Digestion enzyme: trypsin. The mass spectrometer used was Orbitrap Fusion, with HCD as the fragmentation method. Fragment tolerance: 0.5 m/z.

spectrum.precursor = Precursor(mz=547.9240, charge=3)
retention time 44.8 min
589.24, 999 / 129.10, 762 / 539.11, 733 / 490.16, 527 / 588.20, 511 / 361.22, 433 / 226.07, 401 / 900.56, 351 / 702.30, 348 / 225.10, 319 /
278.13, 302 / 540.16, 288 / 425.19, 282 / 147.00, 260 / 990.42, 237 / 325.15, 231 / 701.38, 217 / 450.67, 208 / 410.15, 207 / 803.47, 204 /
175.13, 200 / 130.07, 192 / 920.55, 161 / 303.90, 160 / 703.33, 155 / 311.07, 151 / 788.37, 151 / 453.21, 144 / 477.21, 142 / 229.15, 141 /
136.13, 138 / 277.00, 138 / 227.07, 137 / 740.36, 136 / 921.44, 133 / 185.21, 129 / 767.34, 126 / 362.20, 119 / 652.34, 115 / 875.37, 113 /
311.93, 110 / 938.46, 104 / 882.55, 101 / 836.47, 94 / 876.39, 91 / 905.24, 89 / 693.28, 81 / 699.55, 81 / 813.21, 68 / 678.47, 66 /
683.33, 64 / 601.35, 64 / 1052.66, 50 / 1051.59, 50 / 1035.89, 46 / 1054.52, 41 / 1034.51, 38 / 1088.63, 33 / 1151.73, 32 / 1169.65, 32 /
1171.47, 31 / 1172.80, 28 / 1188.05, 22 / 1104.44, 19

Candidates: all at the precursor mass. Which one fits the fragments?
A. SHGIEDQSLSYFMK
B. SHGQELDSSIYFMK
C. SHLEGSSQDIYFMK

Select B (SHGQELDSSIYFMK). For the b and y ions, the match counts are 9 for A, 14 for B and 8 for C.

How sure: almost certain
What each peak is:
129.10: y1-H2O+
136.13: Y immonium
147.00: y1+
225.10: b2+
278.13: y2+
410.15: b4+
425.19: y3+
539.11: b5+
540.16: b5+ isotope
588.20: y4+
652.34: b6+
701.38: y5+
767.34: b7+
788.37: y6+
875.37: y7+
990.42: y8+
1054.52: b10+